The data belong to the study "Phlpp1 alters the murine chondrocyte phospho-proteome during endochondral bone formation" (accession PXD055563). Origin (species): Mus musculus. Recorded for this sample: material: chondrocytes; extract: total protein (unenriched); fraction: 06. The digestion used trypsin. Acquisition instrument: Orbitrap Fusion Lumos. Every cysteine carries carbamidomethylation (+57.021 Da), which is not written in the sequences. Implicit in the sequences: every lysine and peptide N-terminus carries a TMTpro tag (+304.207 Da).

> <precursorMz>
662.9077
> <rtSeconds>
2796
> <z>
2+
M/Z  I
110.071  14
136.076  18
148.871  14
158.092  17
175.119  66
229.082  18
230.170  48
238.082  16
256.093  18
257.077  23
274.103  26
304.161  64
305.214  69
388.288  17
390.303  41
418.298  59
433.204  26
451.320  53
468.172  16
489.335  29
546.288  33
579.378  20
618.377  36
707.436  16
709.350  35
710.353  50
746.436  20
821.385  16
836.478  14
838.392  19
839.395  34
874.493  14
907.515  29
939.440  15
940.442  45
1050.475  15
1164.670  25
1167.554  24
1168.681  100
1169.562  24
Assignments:
451.320  y1 +K
836.478  y5
907.515  y6 +A
418.298  b1 +L
489.335  b2 +A
874.493  b6
390.303  a1
305.214  intact tag
Plausible peptides:
* LADNGVK (prob. 0.35)
* anything else (prob. 0.65)